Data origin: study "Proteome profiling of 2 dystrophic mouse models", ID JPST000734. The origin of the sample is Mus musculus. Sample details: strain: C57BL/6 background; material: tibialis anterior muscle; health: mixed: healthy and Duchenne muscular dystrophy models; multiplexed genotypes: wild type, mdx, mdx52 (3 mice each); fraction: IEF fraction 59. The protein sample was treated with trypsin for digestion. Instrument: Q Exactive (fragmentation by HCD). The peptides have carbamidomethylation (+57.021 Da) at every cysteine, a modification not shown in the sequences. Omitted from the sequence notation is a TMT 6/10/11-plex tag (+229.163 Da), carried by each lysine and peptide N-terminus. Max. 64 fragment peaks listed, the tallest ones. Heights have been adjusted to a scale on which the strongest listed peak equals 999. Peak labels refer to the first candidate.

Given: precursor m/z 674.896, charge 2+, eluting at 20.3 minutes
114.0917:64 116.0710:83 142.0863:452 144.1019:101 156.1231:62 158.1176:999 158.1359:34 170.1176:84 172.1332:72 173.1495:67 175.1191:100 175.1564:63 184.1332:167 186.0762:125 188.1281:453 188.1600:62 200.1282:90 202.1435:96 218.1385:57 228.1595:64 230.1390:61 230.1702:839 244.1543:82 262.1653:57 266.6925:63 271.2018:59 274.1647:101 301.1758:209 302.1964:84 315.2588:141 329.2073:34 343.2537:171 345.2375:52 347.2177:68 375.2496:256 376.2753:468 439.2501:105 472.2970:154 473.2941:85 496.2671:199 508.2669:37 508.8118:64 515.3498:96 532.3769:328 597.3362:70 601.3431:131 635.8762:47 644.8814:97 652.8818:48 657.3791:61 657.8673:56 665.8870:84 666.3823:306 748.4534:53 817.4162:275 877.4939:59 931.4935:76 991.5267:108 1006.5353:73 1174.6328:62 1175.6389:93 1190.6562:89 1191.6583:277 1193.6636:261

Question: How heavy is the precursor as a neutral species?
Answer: 1347.777 Da. Working: subtract the proton mass 1.00728 from the m/z, then multiply by 2.

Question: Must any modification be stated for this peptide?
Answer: No, none.

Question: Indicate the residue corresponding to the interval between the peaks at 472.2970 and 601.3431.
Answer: Gap 129.0461: glutamate (E), residue mass 129.0426.

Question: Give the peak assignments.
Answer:
376.2753 → y1
532.3769 → y2
748.4534 → y4
877.4939 → y5
439.2501 → y5^2
1006.5353 → y6
343.2537 → b1
472.2970 → b2
601.3431 → b3
817.4162 → b5
515.3498 → y2-17
315.2588 → a1
665.8870 → prec-18^2
666.3823 → prec-17^2
230.1702 → intact tag

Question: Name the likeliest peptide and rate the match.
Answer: LEETDRK
P(correct): 95%

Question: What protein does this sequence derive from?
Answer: Glutamine--tRNA ligase (Qars1, Q8BML9), residues 196 to 202.

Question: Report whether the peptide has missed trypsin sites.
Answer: 1, after R6.

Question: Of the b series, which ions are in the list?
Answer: b1, b2, b3 and b5.